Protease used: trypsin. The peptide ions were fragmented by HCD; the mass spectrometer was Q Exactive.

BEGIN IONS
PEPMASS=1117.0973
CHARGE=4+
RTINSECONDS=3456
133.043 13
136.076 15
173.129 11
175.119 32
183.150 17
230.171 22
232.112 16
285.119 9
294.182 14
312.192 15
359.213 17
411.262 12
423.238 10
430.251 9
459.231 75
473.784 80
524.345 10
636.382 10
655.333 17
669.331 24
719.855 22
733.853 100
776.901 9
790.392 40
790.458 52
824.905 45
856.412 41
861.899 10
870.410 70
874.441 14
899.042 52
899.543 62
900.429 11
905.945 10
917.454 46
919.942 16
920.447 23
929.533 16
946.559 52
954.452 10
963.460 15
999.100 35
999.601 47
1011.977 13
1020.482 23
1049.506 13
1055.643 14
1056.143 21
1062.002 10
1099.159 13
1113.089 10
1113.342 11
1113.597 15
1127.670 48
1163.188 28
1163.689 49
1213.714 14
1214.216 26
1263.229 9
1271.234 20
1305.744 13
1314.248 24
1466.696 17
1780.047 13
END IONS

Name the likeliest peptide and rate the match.
1. (+229.16)-EASREDVGTYELC(+57.02)VSNTAGSITVPITVIVLDRPGPPGPIR (99%)

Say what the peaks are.
- 133.043: Imm-C(cam)
- 136.076: Imm-Y
- 175.119: y1
- 230.171: whole tag
- 294.182: PIT-18 internal
- 312.192: PIT internal
- 359.213: b1
- 411.262: ITVP internal
- 430.251: b2
- 459.231: b6^2
- 473.784: y9^2
- 524.345: PITVI internal
- 636.382: y6
- 669.331: b10^2
- 733.853: b11^2
- 790.392: b12^2
- 790.458: y8
- 861.899: b13-17^2
- 870.410: b13^2
- 899.042: y17^2
- 899.543: y17^2 M+1
- 900.429: b6-17
- 917.454: b6
- 919.942: b14^2
- 920.447: b14^2 M+1
- 929.533: y9-17
- 946.559: y9
- 954.452: b15-18^2
- 963.460: b15^2
- 999.100: y19^2
- 999.601: y19^2 M+1
- 1011.977: b16-17^2
- 1020.482: b16^2
- 1055.643: y20^2
- 1056.143: y20^2 M+1
- 1062.002: b17-18^2
- 1099.159: y21^2
- 1127.670: y22^2
- 1163.188: y23^2
- 1163.689: y23^2 M+1
- 1213.714: y24^2
- 1214.216: y24^2 M+1
- 1305.744: y26-17^2
- 1314.248: y26^2
- 1466.696: b11
- 1780.047: y17-17

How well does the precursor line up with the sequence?
Against the calculated m/z of 1117.0954, the error is +1.7 ppm.

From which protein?
Titin (Ttn, A2ASS6), residues 27245 to 27284.

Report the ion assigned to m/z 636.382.
m/z: 636.382 | Ion: y6 | Description: the last 6 residues (PPGPIR), charge 1+